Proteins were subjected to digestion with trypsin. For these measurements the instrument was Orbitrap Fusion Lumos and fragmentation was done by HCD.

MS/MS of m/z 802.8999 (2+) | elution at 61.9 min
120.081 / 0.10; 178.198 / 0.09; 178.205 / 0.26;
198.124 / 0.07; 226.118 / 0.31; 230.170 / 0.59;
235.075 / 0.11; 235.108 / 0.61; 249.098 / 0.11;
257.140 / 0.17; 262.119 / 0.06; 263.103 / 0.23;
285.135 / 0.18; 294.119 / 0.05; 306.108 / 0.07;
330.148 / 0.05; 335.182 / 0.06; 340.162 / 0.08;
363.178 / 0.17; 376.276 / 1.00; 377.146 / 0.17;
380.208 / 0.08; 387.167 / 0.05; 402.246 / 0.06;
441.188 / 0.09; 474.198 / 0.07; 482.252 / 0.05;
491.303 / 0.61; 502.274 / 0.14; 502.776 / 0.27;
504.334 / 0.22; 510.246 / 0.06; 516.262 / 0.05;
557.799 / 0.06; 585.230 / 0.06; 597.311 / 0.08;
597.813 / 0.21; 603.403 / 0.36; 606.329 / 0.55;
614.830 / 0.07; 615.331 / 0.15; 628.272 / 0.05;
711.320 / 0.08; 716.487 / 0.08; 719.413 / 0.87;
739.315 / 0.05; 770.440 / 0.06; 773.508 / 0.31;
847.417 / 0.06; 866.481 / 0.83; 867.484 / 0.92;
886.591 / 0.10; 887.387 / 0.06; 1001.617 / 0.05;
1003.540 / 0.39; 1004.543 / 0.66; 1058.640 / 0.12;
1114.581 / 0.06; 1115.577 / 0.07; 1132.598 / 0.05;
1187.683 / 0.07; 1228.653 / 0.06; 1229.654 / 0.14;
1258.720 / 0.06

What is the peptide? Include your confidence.
  DFNPQHFLDDK(tmt) (confidence 99%)

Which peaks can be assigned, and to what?
376.276 y1; 867.484 y5 M+1; 719.413 y4; 866.481 y5; 491.303 y2; 235.108 a2; 230.170 intact tag; 606.329 y3; 1003.540 y6; 226.118 internal-PQ; 263.103 b2; 285.135 internal-HF; 377.146 b3; 363.178 internal-PQH; 257.140 internal-HF-CO; 502.274 y6²⁺; 120.081 Imm-F; 340.162 internal-NPQ; 711.320 a6; 1115.577 y7-NH3 M+1; 474.198 b4; 614.830 y8²⁺; 198.124 internal-PQ-CO; 262.119 internal-FN; 585.230 b5-NH3; 1114.581 y7-NH3; 510.246 internal-PQHF; 1228.653 y8; 739.315 b6

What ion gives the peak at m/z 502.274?
The ion y6²⁺ accounts for m/z 502.274: the last 6 residues (HFLDDK), charge 2+.

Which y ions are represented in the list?
y1, y2, y3, y4, y5, y6 and y8.

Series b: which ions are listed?
b2, b3, b4 and b6.

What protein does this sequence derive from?
Cytochrome P450 2A12 (Cyp2a12, P56593), residues 408 to 418 (other genes whose proteins hold it: 1).